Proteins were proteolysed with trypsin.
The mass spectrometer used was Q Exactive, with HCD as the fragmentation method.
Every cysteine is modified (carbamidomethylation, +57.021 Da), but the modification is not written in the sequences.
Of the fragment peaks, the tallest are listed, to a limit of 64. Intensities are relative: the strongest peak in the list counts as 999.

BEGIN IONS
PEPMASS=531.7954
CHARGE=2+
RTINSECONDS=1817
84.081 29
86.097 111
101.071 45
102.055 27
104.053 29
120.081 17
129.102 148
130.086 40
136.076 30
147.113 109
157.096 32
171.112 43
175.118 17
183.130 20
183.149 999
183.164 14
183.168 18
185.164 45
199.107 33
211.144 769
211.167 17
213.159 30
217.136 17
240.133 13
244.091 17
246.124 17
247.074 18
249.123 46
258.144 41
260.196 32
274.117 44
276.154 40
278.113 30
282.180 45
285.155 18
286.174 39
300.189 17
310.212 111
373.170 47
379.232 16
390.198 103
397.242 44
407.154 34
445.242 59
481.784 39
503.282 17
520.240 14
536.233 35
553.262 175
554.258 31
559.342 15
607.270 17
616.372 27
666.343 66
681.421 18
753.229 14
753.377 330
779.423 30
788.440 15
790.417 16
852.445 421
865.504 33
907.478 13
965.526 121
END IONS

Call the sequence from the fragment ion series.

For the precursor at m/z 531.7954 in charge state 2+, the neutral mass is 1061.576 Da.

Reading the y ions from the C-terminus, with water plus a proton (19.018) as the start:
y1 147.113: +128.095 = K
y2 276.154: +129.041 = E
y3 390.198: +114.044 = N
y4 553.262: +163.064 = Y
y5 666.343: +113.081 = L/I
y6 753.377: +87.034 = S
y7 852.445: +99.068 = V
y8 965.526: +113.081 = L/I
Difference between MH+ and the last y ion: 97.06 = P

The b ions, taken from the N-terminus, build up from a proton (1.007):
b2 211.144: +210.137 = a mass that would fit L/I + P
b3 310.212: +99.068 = V
b4 397.242: +87.030 = S

Answer: the peptide is PLVSIYNEK, with calculated mass 1061.576 Da. The steps do not tell L from I, so the letters chosen there are not shown by the ladders.

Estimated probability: 0.99
Labelled peaks: [(147.113, "y1"), (276.154, "y2"), (390.198, "y3"), (553.262, "y4"), (666.343, "y5"), (753.377, "y6"), (852.445, "y7"), (965.526, "y8"), (211.144, "b2"), (310.212, "b3"), (397.242, "b4"), (129.102, "y1-H2O"), (130.086, "y1-NH3"), (258.144, "y2-H2O"), (373.170, "y3-NH3"), (536.233, "y4-NH3"), (379.232, "b4-H2O"), (183.149, "a2"), (185.164, "internal LV-CO"), (213.159, "internal LV"), (244.091, "internal NE"), (278.113, "internal YN"), (282.180, "internal LVS-H2O"), (300.189, "internal LVS"), (407.154, "internal YNE"), (520.240, "internal IYNE"), (84.081, "imm. K-NH3"), (86.097, "imm. L/I"), (102.055, "imm. E"), (136.076, "imm. Y")]